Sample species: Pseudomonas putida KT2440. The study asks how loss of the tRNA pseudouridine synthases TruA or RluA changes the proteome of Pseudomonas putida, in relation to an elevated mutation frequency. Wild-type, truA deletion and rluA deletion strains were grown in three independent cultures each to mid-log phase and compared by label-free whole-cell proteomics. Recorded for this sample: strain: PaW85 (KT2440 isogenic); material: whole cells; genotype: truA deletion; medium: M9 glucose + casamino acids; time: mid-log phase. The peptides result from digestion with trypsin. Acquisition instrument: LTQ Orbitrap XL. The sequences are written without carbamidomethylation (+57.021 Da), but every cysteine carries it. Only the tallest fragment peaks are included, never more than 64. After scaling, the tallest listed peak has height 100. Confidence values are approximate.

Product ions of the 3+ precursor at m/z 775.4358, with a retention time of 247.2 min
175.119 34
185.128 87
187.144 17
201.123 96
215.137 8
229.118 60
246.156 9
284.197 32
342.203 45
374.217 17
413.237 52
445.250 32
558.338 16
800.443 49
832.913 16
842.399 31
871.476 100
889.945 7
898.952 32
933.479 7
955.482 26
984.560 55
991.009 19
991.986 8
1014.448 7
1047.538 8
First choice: LAVVGDSVGGSLATILANQLAAQR
Confidence: probable, 90%
Alternatives: n/a
Mods: none | Molecular formula: C100H174N30O33 | Matched intensity: 62% | Bonds covered: 9 of 23 | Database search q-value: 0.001 | Precursor neutral mass: 2323.286 Da | Order taken from the database: L1-A2, V4-I15, N18-Q19, A22-Q23
Assigned peaks:
175.119 → y1
185.128 → b2
187.144 → internal TI-CO
201.123 → internal SL
215.137 → internal TI
284.197 → b3
374.217 → y3
445.250 → y4
558.338 → y5
800.443 → y7
871.476 → y8
984.560 → y9